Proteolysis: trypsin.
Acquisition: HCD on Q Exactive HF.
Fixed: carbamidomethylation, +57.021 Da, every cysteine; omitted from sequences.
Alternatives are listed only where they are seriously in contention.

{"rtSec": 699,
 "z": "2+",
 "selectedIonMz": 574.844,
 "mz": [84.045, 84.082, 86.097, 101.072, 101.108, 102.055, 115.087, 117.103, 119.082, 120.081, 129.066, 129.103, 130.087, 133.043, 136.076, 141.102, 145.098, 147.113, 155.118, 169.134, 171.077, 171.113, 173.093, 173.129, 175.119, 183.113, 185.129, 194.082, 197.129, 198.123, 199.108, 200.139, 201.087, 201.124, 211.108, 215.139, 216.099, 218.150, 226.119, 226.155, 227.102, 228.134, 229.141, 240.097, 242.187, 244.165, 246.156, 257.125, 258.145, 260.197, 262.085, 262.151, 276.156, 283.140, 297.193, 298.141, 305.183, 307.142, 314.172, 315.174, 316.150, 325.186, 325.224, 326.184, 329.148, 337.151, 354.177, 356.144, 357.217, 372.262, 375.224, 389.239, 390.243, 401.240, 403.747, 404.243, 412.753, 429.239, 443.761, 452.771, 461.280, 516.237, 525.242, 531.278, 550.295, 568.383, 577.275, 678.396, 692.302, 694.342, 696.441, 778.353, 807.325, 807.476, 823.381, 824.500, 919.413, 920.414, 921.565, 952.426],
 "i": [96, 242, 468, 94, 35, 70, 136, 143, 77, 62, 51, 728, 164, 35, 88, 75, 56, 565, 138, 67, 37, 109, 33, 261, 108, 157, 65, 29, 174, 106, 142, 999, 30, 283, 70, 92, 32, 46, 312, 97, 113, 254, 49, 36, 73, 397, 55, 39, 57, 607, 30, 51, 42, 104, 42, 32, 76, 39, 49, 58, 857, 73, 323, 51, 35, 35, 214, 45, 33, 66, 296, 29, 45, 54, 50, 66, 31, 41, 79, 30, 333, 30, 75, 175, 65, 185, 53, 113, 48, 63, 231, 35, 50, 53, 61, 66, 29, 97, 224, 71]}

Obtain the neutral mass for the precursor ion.
Neutral mass: 1147.673 Da; formula: (m/z − 1.00728) × 2.

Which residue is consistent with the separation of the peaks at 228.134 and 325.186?
The interval measures 97.052 and matches proline (P), residue mass 97.053.

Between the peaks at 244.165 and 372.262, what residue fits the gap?
The distance between the peaks is 128.097, which fits the residue mass of lysine (K), 128.095.

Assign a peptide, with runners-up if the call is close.
NIPQGAPVKPK
P(correct): 99%

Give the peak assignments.
147.113 is y1+; 244.165 is y2+; 372.262 is y3+; 568.383 is y5+; 696.441 is y7+; 824.500 is y8+; 412.753 is y8++; 461.280 is y9++; 228.134 is b2+; 325.186 is b3+; 129.103 is y1-H2O+; 130.087 is y1-NH3+; 226.155 is y2-H2O+; 807.476 is y8-NH3+; 404.243 is y8-NH3++; 452.771 is y9-NH3++; 211.108 is b2-NH3+; 200.139 is a2+; 297.193 is a3+; 226.119 is int. GAP; 257.125 is int. QGA; 283.140 is int. PQG; 325.224 is int. PVK; 354.177 is int. PQGA; 550.295 is int. PQGAPV; 84.045 is Imm-Q-NH3; 84.082 is Imm-K-NH3; 86.097 is Imm-L/I; 101.072 is Imm-Q; 101.108 is Imm-K

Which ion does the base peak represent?
m/z 200.139: a2+, the first 2 residues (NI), charge 1+, minus CO.

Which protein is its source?
proton-translocating NAD(P)(+) transhydrogenase (NNT, A0ABI7ZK95), residues 445 to 455.